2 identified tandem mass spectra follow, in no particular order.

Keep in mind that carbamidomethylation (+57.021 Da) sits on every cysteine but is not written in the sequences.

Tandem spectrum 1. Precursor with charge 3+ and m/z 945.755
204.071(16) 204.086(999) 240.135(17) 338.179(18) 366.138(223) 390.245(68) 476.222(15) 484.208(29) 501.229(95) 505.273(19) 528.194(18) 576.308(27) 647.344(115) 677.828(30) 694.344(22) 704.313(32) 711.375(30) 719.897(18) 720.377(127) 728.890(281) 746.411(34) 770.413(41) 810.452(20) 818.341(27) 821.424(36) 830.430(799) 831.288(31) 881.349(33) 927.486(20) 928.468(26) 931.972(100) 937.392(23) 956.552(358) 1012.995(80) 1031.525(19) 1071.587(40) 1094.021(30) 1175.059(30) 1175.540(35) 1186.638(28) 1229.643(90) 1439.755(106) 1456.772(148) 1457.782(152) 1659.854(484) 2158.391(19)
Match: LN[+1378.4757]GTDPIVAADSKR 90%
PTMs: an N-glycan of composition HexNAc2Hex6 on N2
From protein: Prolow-density lipoprotein receptor-related protein 1 (Lrp1, Q91ZX7)
Protein positions: 4075-4088
Peak labels:
204.071(16) [?] 204.086(999) [HexNAc] 240.135(17) [?] 338.179(18) [?] 366.138(223) [HexHexNAc] 390.245(68) [y3] 476.222(15) [?] 484.208(29) [b5-17] 501.229(95) [b5] 505.273(19) [y4] 528.194(18) [Hex2HexNAc] 576.308(27) [y5] 647.344(115) [y6] 677.828(30) [?] 694.344(22) [b7-17] 704.313(32) [?] 711.375(30) [b7] 719.897(18) [?] 720.377(127) [?] 728.890(281) [Y0^2] 746.411(34) [y7] 770.413(41) [?] 810.452(20) [?] 818.341(27) [?] 821.424(36) [?] 830.430(799) [Y1^2] 831.288(31) [?] 881.349(33) [?] 927.486(20) [?] 928.468(26) [?] 931.972(100) [Y2^2] 937.392(23) [?] 956.552(358) [y9] 1012.995(80) [Y3^2] 1031.525(19) [?] 1071.587(40) [y10] 1094.021(30) [Y4^2] 1175.059(30) [Y5^2] 1175.540(35) [?] 1186.638(28) [?] 1229.643(90) [y12] 1439.755(106) [?] 1456.772(148) [Y0] 1457.782(152) [Y0+i] 1659.854(484) [Y1] 2158.391(19) [?]

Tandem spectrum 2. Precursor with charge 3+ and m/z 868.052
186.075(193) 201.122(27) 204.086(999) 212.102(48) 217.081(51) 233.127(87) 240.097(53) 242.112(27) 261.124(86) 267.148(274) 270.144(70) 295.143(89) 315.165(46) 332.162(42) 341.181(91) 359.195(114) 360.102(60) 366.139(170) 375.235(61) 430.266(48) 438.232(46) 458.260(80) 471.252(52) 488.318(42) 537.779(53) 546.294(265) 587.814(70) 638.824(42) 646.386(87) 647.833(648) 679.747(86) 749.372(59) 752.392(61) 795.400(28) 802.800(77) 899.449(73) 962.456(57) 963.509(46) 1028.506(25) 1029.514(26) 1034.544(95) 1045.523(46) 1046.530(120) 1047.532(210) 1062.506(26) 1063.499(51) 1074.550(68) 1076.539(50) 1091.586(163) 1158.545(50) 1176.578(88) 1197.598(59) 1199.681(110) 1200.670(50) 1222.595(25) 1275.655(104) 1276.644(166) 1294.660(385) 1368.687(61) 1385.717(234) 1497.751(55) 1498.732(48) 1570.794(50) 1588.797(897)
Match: FFPYANGTLSIR with an N-glycan of about 1216 Da, composition not settled 90%
Peak labels:
186.075(193) [HexNAc-H2O] 201.122(27) [internal LS] 204.086(999) [HexNAc] 212.102(48) [?] 217.081(51) [?] 233.127(87) [internal PY-28] 240.097(53) [?] 242.112(27) [?] 261.124(86) [internal PY] 267.148(274) [a2] 270.144(70) [?] 295.143(89) [b2] 315.165(46) [?] 332.162(42) [internal PYA] 341.181(91) [?] 359.195(114) [?] 360.102(60) [?] 366.139(170) [HexHexNAc] 375.235(61) [y3] 430.266(48) [?] 438.232(46) [?] 458.260(80) [?] 471.252(52) [?] 488.318(42) [y4] 537.779(53) [y10-17^2] 546.294(265) [y10^2] 587.814(70) [?] 638.824(42) [?] 646.386(87) [y6] 647.833(648) [?] 679.747(86) [?] 749.372(59) [?] 752.392(61) [?] 795.400(28) [?] 802.800(77) [?] 899.449(73) [?] 962.456(57) [?] 963.509(46) [?] 1028.506(25) [?] 1029.514(26) [?] 1034.544(95) [?] 1045.523(46) [?] 1046.530(120) [?] 1047.532(210) [?] 1062.506(26) [?] 1063.499(51) [?] 1074.550(68) [y10-17] 1076.539(50) [?] 1091.586(163) [y10] 1158.545(50) [?] 1176.578(88) [?] 1197.598(59) [?] 1199.681(110) [?] 1200.670(50) [?] 1222.595(25) [?] 1275.655(104) [?] 1276.644(166) [?] 1294.660(385) [?] 1368.687(61) [?] 1385.717(234) [Y0] 1497.751(55) [?] 1498.732(48) [?] 1570.794(50) [?] 1588.797(897) [Y1]

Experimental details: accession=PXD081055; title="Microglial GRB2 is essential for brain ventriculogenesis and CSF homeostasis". The material is from Mus musculus. Conditions of this sample: material: whole brain; genotype: microglia-specific Grb2 knockout (Cx3cr1-Cre Grb2 fl/fl); health: hydrocephalus. Protease: trypsin. Fragmentation: HCD; instrument: Q Exactive Plus.